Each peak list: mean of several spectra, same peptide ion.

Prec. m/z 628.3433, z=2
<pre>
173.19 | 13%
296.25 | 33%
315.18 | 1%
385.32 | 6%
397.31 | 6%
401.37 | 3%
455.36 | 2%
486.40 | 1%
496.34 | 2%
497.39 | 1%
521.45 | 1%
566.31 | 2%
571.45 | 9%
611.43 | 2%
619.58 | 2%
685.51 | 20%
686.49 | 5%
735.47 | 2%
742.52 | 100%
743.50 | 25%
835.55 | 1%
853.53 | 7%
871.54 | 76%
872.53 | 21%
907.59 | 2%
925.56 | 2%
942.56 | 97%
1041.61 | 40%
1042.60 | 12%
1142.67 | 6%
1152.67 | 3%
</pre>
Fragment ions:
- 296.25: b3-H2O
- 385.32: b4
- 486.40: a5
- 496.34: b5-H2O
- 571.45: y4 or b6
- 685.51: y6
- 686.49: y6 13C
- 742.52: y7
- 743.50: y7 13C
- 853.53: y8-H2O
- 871.54: y8
- 872.53: y8 13C
- 925.56: y9-NH3
- 942.56: y9
- 1041.61: y10
- 1042.60: y10 13C
- 1142.67: y11
Interpretation: LTVAEGGGPWLR
Match confidence: confident
Share of listed intensity explained: 92%

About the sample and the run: The biological material was derived from Zea mays. Peptides were fragmented with HCD. Expect fragment mass errors of up to 0.5 m/z.